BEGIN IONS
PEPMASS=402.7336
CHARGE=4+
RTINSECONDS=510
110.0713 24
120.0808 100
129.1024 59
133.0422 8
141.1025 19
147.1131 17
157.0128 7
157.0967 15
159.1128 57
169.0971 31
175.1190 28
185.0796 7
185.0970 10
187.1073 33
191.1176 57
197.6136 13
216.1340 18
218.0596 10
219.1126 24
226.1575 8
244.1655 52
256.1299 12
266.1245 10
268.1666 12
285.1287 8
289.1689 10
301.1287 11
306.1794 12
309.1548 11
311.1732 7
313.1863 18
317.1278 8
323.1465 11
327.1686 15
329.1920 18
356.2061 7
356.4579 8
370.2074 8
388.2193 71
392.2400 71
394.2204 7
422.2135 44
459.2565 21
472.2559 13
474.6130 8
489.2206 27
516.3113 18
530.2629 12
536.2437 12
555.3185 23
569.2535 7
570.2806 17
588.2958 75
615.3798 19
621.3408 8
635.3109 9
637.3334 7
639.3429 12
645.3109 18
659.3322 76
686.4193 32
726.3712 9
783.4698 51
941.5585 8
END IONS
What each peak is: y1 +K = 147.1131 | y4 +PGS = 388.2193 | y5 +K = 516.3113 | y6 +V = 615.3798 | y7 +A = 686.4193 | y8 +P = 783.4698 | y8++ = 392.2400 | y12++ = 555.3185 | y15+++ +PSK = 474.6130 | y15++++ = 356.2061 | b2 +VS = 187.1073 | y1-H2O = 129.1024 | y2-H2O = 216.1340 | y4-H2O = 370.2074 | b2-H2O = 169.0971 | a2 = 159.1128 | int PAS = 256.1299 | int PAV = 268.1666 | int PSK = 313.1863 | int PASA = 327.1686 | y15++++ isotope = 356.4579
Interpretation: VSPSKPASAPAVKPGSK
Confidence: near certain, 99%
Elemental formula: C71H122N20O22
Calculated monoisotopic mass: 1606.9043 Da
Matched intensity: 40%
Protein: Microtubule-associated protein 4 (MAP4, P36225)
Residues: 733-749
Organism: Bos taurus
Observed mass: 1606.905 Da
Order taken from the database: V1-S2, P3-K5, P6-A9, P14-S16

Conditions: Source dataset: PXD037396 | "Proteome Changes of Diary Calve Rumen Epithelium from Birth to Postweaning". The sample was prepared from Bos taurus. Conditions of this sample: strain: Holstein; material: rumen epithelium. Protein cleavage by trypsin. Instrument used: Q Exactive HF. Fragmentation used: HCD.